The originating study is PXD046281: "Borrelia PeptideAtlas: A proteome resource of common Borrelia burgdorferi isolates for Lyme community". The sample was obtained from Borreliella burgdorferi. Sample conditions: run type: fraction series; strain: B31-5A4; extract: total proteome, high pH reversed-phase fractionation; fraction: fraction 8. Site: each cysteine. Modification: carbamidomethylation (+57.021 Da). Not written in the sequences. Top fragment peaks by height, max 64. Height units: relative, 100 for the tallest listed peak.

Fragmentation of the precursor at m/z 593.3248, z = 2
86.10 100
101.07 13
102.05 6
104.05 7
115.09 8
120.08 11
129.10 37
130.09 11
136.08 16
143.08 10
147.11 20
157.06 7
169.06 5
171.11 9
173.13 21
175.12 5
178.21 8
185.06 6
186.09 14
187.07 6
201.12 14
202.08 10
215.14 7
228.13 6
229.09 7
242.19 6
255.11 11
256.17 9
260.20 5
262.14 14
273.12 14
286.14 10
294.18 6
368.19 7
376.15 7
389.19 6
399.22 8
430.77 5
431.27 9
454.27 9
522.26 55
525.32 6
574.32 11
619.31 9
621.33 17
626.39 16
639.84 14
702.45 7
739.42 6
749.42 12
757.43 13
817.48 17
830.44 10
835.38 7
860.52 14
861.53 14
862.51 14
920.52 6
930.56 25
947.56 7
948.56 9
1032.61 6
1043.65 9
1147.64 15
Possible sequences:
- (ac)-KDIFWGIHK - 95%
Molecular formula: C58H84N14O13
Calculated mass: 1184.6342 Da
Intensity explained: 26%
Order taken from the database: F4-H8
Peak assignments: 147.11 = y1 +K, 171.11 = b1 +(ac)-K, 286.14 = b2 +D, 399.22 = b3 +I, 129.10 = y1-H2O, 130.09 = y1-NH3, 86.10 = L/I immonium, 120.08 = F immonium